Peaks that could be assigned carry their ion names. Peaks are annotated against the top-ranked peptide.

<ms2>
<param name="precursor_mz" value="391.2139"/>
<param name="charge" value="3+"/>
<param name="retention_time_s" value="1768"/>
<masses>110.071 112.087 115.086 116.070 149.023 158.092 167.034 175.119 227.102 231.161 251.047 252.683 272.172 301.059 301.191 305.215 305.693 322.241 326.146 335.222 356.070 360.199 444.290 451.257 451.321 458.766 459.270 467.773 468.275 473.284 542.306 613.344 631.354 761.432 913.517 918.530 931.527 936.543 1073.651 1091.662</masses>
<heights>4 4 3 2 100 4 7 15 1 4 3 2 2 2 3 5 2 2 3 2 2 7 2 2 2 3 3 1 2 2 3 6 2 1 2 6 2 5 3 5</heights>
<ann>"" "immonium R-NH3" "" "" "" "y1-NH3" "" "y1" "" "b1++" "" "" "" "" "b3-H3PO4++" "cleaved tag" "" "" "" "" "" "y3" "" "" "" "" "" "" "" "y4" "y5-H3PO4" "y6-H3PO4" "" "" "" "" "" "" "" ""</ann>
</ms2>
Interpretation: [TMTpro]-RAS[Phospho]LGQR
Reliability: very strong
Formula: C39[13C]7H84N15[15N]2O16P
Mass error: +0.3 ppm
Order not shown by the fragments: A2-S3, G5-Q6

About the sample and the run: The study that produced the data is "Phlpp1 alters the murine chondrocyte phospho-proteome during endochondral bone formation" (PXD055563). Organism(s): Mus musculus. Sample conditions: material: chondrocytes; extract: phosphopeptide enriched (Fe-NTA); fraction: 05. Protein digestion was performed with trypsin. Data were collected on Orbitrap Fusion Lumos.